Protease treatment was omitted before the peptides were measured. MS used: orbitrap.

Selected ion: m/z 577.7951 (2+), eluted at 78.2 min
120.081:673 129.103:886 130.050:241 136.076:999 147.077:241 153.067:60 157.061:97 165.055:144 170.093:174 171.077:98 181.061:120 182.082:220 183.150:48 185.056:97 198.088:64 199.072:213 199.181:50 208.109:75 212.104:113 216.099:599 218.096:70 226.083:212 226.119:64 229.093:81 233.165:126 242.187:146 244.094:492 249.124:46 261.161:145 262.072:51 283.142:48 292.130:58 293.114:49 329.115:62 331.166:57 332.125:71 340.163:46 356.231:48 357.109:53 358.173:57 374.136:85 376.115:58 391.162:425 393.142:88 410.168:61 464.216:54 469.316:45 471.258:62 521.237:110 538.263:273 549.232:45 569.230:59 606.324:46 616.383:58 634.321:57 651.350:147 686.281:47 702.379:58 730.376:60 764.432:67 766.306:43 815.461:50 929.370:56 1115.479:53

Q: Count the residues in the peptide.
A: 9 residues long.

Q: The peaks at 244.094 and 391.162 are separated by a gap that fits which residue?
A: The difference is 147.068, which corresponds to phenylalanine (F), residue mass 147.068.

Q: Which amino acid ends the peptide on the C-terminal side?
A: Y (tyrosine).

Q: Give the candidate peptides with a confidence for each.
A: NEFLLKNNY
Chance of being right: 99%

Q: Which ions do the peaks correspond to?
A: imm(Y) 136.08, imm(F) 120.08, a2 216.10, b2 244.09, b3 391.16, y4 538.26, y1 182.08, b2-H2O 226.08, y5 651.35, internal LK 242.19, internal FL 261.16, internal FL-CO 233.17, y4-NH3 521.24, y3-NH3 393.14, b3-NH3 374.14, internal NN 229.09, y6 764.43, y3 410.17, y5-NH3 634.32, internal LKN 356.23, internal LLKN 469.32